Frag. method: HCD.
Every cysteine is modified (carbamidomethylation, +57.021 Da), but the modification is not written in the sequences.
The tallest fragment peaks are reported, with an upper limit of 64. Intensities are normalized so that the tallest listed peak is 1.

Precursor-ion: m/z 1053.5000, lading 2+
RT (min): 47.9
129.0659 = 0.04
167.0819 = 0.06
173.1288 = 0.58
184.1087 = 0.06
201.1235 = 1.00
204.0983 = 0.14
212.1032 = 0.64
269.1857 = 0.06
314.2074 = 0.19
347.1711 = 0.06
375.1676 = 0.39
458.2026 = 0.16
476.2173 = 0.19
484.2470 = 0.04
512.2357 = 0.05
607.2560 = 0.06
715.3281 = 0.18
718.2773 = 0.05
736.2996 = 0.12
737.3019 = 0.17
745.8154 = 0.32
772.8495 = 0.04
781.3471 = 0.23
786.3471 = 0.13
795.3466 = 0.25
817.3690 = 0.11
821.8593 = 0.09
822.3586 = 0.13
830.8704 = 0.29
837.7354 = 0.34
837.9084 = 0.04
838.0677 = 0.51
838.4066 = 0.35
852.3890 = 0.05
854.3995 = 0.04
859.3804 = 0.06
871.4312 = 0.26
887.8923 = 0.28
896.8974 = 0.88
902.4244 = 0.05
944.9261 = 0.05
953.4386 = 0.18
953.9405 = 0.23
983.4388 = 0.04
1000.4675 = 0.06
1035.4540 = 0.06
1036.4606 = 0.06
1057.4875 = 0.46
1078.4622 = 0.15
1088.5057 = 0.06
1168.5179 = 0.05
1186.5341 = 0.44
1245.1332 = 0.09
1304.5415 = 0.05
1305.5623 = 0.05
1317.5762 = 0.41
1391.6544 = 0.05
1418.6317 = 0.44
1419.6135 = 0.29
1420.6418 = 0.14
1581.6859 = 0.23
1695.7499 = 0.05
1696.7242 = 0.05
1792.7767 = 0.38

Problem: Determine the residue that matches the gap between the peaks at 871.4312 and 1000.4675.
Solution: Subtraction gives 129.0363, which matches the residue mass of glutamate (E) (129.0426).

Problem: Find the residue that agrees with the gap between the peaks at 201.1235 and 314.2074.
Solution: A residue mass of 113.0841, that of leucine or isoleucine (L/I), matches the observed gap of 113.0839.

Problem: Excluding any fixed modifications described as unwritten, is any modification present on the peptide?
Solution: None.

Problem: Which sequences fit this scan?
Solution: SLLPNYTMEGERPEEGVAGG
Match confidence: 99%
Alternatives: none found

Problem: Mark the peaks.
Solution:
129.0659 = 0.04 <internal AG>
167.0819 = 0.06 <none>
173.1288 = 0.58 <a2>
184.1087 = 0.06 <internal PN-CO>
201.1235 = 1.00 <b2>
204.0983 = 0.14 <y3>
212.1032 = 0.64 <internal PN>
269.1857 = 0.06 <none>
314.2074 = 0.19 <b3>
347.1711 = 0.06 <none>
375.1676 = 0.39 <internal PNY>
458.2026 = 0.16 <none>
476.2173 = 0.19 <internal PNYT>
484.2470 = 0.04 <none>
512.2357 = 0.05 <internal PEEGV>
607.2560 = 0.06 <internal PNYTM>
715.3281 = 0.18 <y8>
718.2773 = 0.05 <none>
736.2996 = 0.12 <internal PNYTME>
737.3019 = 0.17 <none>
745.8154 = 0.32 <none>
772.8495 = 0.04 <none>
781.3471 = 0.23 <none>
786.3471 = 0.13 <none>
795.3466 = 0.25 <none>
817.3690 = 0.11 <none>
821.8593 = 0.09 <none>
822.3586 = 0.13 <none>
830.8704 = 0.29 <none>
837.7354 = 0.34 <none>
837.9084 = 0.04 <none>
838.0677 = 0.51 <none>
838.4066 = 0.35 <none>
852.3890 = 0.05 <none>
854.3995 = 0.04 <y9-NH3>
859.3804 = 0.06 <none>
871.4312 = 0.26 <y9>
887.8923 = 0.28 <y17-H2O^2>
896.8974 = 0.88 <y17^2>
902.4244 = 0.05 <b16^2>
944.9261 = 0.05 <y18-NH3^2>
953.4386 = 0.18 <y18^2>
953.9405 = 0.23 <y18^2 isotope>
983.4388 = 0.04 <y10-NH3>
1000.4675 = 0.06 <y10>
1035.4540 = 0.06 <none>
1036.4606 = 0.06 <none>
1057.4875 = 0.46 <y11>
1078.4622 = 0.15 <none>
1088.5057 = 0.06 <b10-H2O>
1168.5179 = 0.05 <y12-H2O>
1186.5341 = 0.44 <y12>
1245.1332 = 0.09 <none>
1304.5415 = 0.05 <none>
1305.5623 = 0.05 <none>
1317.5762 = 0.41 <y13>
1391.6544 = 0.05 <b12>
1418.6317 = 0.44 <y14>
1419.6135 = 0.29 <none>
1420.6418 = 0.14 <none>
1581.6859 = 0.23 <y15>
1695.7499 = 0.05 <y16>
1696.7242 = 0.05 <none>
1792.7767 = 0.38 <y17>

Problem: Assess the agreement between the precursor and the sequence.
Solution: Calculation gives m/z 1053.4940, hence an error of +5.7 ppm.

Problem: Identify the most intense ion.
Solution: The ion b2 accounts for m/z 201.1235: the first 2 residues (SL), charge 1+.

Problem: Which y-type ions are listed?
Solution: y3, y8, y9, y10, y11, y12, y13, y14, y15, y16, y17 and y18.